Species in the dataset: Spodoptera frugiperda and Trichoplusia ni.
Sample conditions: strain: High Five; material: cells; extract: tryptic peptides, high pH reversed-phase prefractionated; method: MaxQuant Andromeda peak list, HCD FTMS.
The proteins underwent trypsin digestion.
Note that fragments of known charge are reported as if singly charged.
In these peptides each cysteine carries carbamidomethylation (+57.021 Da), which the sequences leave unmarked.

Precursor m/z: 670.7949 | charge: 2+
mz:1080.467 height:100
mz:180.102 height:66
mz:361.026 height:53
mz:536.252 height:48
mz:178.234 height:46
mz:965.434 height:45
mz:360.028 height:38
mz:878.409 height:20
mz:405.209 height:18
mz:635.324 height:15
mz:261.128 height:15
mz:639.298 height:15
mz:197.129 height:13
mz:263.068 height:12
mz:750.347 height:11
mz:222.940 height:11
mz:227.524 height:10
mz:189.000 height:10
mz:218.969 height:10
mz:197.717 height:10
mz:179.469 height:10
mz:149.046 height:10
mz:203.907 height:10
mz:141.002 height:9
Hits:
1. LM(ox)DSGADVMGSGGK: 99%
PTMs: oxidation on M2 | Molecular formula: C52H89N15O22S2 | Monoisotopic mass: 1339.5748 Da | Bond coverage: 7 of 13 | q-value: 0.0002 | Organism: Trichoplusia ni | Neutral mass: 1339.575 Da | Order not shown by the fragments: L1-M2, G5-A6, G10-K14
Interpreted peaks:
y5: 405.209
y6: 536.252
y7: 635.324
y8: 750.347
y10: 878.409
y11: 965.434
y12: 1080.467
b2: 261.128
b2-CH4SO: 197.129
internal M(ox)D: 263.068